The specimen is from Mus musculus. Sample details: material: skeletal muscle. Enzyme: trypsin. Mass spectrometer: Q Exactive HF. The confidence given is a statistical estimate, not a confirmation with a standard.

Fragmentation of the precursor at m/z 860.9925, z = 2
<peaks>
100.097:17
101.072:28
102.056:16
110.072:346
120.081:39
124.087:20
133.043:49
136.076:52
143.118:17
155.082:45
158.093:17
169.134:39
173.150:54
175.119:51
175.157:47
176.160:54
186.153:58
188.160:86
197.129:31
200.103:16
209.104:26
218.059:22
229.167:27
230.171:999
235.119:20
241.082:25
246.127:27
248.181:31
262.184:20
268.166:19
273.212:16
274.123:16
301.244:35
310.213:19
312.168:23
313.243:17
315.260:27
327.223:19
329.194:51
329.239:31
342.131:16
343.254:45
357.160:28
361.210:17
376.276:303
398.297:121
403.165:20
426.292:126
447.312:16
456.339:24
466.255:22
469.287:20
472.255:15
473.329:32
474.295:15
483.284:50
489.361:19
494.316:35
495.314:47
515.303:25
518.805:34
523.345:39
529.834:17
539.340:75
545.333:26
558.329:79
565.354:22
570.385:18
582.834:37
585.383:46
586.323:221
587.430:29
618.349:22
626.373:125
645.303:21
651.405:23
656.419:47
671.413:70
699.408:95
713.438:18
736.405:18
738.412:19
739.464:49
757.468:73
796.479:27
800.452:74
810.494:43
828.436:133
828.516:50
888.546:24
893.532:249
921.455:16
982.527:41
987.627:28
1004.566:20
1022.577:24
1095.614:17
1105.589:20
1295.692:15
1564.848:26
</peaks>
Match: (tmt)-PVC(cam)LEPGISYK(tmt)
Posterior probability: 99%
Formula: C73[13C]8H131N15[15N]2O21S
Calculated mass: 1719.9635 Da
Precursor error: +4.0 ppm
Order not fixed by the main ion series: none
Assigned peaks: 102.06 is immonium E; 133.04 is immonium C(cam); 136.08 is immonium Y; 230.17 is cleaved tag; 268.17 is internal PGI; 327.22 is b1; 376.28 is y1; 398.30 is a2; 403.17 is internal C(cam)LE; 426.29 is b2; 539.34 is y2; 558.33 is a3; 586.32 is b3; 626.37 is y3; 671.41 is a4; 699.41 is b4; 739.46 is y4; 796.48 is y5; 893.53 is y6; 982.53 is b7; 1004.57 is y7-H2O; 1022.58 is y7; 1095.61 is b8; 1295.69 is y9